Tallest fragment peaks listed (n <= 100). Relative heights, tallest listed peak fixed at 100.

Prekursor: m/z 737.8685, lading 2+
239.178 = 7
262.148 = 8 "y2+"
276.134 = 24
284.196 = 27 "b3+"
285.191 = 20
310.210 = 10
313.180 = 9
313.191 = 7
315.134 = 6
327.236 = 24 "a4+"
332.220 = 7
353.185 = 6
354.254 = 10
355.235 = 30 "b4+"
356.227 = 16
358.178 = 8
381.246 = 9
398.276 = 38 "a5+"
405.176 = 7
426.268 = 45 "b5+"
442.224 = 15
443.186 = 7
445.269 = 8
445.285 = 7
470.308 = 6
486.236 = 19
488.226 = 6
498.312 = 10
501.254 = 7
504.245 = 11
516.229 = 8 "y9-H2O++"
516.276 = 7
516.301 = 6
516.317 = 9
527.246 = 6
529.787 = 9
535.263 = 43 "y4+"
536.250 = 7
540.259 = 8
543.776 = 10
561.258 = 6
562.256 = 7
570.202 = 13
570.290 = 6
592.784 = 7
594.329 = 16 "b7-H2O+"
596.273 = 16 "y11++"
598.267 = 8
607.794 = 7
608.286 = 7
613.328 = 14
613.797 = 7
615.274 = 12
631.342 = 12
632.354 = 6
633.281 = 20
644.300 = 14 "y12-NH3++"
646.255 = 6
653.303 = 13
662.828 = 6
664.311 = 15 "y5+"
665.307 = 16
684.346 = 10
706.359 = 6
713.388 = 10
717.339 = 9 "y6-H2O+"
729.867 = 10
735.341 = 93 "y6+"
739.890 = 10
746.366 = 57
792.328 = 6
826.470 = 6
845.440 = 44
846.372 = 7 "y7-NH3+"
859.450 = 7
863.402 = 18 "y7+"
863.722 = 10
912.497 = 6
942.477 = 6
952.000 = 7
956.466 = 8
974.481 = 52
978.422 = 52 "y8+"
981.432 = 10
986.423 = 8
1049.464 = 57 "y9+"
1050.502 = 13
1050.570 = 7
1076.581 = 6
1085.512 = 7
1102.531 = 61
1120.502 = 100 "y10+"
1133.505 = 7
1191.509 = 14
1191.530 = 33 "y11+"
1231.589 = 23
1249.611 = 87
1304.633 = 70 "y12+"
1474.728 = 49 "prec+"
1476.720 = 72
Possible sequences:
* GLLAAADQAESWSR (very strong)
Chemical formula: C63H99N19O22
Calculated monoisotopic mass: 1473.7212 Da
Intensity explained: 42%
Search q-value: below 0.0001
Protein: Cytochrome c-type biogenesis protein ccmI (CCNA_02850, A0A0H3CBP2)
Residues whose order the peaks leave open: G1-L2, S11-W12, S13-R14

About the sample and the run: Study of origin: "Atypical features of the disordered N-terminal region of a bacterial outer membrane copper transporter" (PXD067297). The sample under study is from Caulobacter vibrioides NA1000. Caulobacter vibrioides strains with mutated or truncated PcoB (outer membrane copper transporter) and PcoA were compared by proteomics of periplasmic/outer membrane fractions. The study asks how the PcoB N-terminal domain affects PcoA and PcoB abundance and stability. Digested with trypsin. Note that the instrument was timsTOF Pro.